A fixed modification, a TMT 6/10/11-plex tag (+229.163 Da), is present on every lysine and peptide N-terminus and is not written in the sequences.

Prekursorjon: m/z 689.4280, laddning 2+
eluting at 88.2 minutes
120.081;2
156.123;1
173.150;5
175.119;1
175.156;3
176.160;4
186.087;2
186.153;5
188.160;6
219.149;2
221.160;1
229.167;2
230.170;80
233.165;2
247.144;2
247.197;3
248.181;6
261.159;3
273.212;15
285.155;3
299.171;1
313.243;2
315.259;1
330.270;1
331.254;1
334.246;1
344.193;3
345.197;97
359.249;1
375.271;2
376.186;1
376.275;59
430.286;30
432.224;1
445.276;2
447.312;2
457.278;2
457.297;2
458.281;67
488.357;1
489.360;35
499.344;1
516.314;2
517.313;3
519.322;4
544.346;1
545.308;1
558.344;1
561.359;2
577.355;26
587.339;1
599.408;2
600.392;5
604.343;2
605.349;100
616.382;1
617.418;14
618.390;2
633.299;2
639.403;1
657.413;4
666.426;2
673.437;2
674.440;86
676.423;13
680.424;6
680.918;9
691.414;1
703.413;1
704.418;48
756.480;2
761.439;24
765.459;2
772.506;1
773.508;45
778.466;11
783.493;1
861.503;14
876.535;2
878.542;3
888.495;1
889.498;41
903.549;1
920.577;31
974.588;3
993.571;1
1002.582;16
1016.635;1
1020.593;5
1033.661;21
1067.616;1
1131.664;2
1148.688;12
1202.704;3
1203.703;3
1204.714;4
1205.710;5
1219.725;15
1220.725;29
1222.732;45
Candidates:
1. DLFVGQLK - 0.99
Modifications: only the fixed ones
Formula: C59[13C]8H110N12[15N]2O16
Explained intensity: 78%
Bond coverage: 7 of 7
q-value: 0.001
Observed mass: 1376.841 Da
Peak identities: imm. F 120.081; int GQ 186.087; int FV-CO 219.149; cleaved tag 230.170; int LF-CO 233.165; int FV 247.144; int LF 261.159; int VGQ 285.155; int GQL 299.171; b(1) 345.197; y(1)-NH3 359.249; y(1) 376.275; a(2) 430.286; int FVGQ 432.224; b(2) 458.281; y(2) 489.360; a(3) 577.355; b(3)-H2O 587.339; y(3)-H2O 599.408; y(3)-NH3 600.392; b(3) 605.349; y(3) 617.418; y(4)-NH3 657.413; y(4) 674.440; a(4) 676.423; precursor-H2O++ 680.424; precursor-NH3++ 680.918; b(4) 704.418; y(5)-NH3 756.480; b(5) 761.439; y(5) 773.508; a(6) 861.503; b(6) 889.498; y(6)-NH3 903.549; y(6) 920.577; a(7) 974.588; b(7) 1002.582; y(7)-NH3 1016.635; y(7) 1033.661

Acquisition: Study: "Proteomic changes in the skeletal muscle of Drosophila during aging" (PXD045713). Sample from Drosophila melanogaster. Digest: trypsin. Measured on Orbitrap Fusion (HCD).